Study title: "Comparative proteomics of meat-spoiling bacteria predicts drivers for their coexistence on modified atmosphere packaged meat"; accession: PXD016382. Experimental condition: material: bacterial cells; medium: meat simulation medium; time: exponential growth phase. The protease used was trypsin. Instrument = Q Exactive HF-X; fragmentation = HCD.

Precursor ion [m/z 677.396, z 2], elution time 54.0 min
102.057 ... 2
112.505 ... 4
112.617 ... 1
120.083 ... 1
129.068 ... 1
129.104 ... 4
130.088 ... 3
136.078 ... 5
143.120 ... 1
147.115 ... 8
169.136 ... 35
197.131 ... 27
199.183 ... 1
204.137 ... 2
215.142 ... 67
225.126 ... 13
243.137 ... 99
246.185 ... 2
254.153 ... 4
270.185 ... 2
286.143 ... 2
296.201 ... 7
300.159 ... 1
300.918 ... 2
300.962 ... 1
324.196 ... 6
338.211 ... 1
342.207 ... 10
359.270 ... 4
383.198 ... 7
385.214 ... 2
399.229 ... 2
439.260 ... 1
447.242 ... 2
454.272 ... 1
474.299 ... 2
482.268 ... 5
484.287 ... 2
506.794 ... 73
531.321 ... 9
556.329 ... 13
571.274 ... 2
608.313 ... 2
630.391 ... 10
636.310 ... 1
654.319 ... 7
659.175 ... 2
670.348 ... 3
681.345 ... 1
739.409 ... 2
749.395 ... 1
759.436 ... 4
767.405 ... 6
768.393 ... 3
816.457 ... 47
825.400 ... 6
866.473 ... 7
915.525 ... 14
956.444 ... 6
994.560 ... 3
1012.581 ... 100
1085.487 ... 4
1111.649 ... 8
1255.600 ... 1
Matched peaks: 147.115 -> y_1; 246.185 -> y_2; 359.270 -> y_3; 474.299 -> y_4; 531.321 -> y_5; 630.391 -> y_6; 759.436 -> y_7; 816.457 -> y_8; 915.525 -> y_9; 1012.581 -> y_10; 506.794 -> y_10²⁺; 1111.649 -> y_11; 556.329 -> y_11²⁺; 243.137 -> b_2; 342.207 -> b_3; 439.260 -> b_4; 129.104 -> y_1-H2O; 130.088 -> y_1-NH3; 225.126 -> b_2-H2O; 324.196 -> b_3-H2O; 102.057 -> a_1; 215.142 -> a_2; 169.136 -> internal-VP-CO; 197.131 -> internal-VP; 254.153 -> internal-PVG; 286.143 -> internal-VGE; 296.201 -> internal-VPV; 383.198 -> internal-PVGE; 385.214 -> internal-VGEV; 482.268 -> internal-PVGEV
Rank 1: EIVPVGEVGDLVK - 99%
PTMs: none; Molecular formula: C61H104N14O20; Share of listed intensity explained: 87%; Cleavages seen: 11 of 12; Protein: DUF2187 domain-containing protein (BTBSAS_40124, A0A1D2K490); Protein positions: 6-18; Taxon: Brochothrix thermosphacta; Measured neutral mass: 1352.777 Da